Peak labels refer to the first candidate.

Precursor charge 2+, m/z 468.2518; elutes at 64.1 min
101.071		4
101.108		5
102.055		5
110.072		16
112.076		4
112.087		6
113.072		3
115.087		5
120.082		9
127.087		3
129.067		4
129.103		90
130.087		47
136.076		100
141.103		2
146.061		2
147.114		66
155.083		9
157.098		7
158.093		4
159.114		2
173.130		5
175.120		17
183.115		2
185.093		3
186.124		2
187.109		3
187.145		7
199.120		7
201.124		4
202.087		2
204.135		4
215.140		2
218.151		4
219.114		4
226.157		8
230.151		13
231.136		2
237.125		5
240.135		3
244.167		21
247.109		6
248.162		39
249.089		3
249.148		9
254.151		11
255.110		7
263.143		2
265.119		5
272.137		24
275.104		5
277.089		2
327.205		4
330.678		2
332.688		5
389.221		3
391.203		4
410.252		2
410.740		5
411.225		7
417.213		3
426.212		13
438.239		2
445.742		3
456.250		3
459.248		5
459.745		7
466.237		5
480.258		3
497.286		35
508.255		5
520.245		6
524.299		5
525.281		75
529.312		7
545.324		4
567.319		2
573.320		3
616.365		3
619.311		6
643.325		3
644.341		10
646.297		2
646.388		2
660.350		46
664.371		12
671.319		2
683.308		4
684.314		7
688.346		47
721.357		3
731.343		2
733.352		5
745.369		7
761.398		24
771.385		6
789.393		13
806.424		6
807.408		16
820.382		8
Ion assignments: 101.108: immonium K; 112.087: immonium R-NH3; 127.087: internal-PG-CO; 129.103: y1-H2O; 130.087: y1-NH3; 136.076: immonium Y; 147.114: y1; 155.083: internal-PG; 157.098: internal-GV; 230.151: y2-H2O; 231.136: y2-NH3; 237.125: internal-YT-CO; 247.109: internal-YT-H2O; 248.162: y2; 254.151: internal-PGV; 255.110: b2-NH3; 263.143: b5++; 265.119: internal-YT; 272.137: b2; 332.688: y6++; 410.252: internal-RPGV; 410.740: y7++; 411.225: y3; 417.213: internal-PGVY; 426.212: b4; 459.248: parent-H2O++; 459.745: parent-NH3++; 497.286: a5; 508.255: b5-NH3; 525.281: b5; 567.319: y5; 660.350: a6; 664.371: y6; 671.319: b6-NH3; 688.346: b6; 761.398: a7; 771.385: b7-H2O; 789.393: b7
Proposed peptides:
1. N(deam)RPGVYTK: firm
Precursor error: +1.9 ppm
Intensity explained: 71%
Measured neutral mass: 934.489 Da

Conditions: Conditions of this sample: organism: human gut metagenome; material: feces; clinical group: healthy. Enzyme used for proteolysis: trypsin. How were the spectra acquired? On orbitrap, using HCD.